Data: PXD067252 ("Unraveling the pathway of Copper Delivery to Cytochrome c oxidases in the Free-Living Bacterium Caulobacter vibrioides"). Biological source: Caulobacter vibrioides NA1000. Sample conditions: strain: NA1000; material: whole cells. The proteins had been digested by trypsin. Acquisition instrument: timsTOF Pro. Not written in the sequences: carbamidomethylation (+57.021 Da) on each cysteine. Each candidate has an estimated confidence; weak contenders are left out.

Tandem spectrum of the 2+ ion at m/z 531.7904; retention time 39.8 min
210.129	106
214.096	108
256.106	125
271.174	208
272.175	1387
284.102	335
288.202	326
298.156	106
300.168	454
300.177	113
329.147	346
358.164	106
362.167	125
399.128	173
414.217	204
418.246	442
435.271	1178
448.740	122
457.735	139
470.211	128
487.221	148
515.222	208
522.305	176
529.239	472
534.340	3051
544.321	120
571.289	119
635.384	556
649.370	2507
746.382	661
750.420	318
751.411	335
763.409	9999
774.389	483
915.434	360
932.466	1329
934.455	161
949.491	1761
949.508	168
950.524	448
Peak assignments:
763.409  y6
534.340  y4
649.370  y5
949.491  y7
272.175  a2
932.466  y7-NH3
435.271  y3
746.382  y6-NH3
529.239  b4
300.168  b2
418.246  y3-NH3
329.147  NDV internal
288.202  y2
271.174  y2-NH3
515.222  WNDV internal
414.217  b3
Peptide call: LWNDVFIR - 50%; alternatively LWNDVFLR - 50%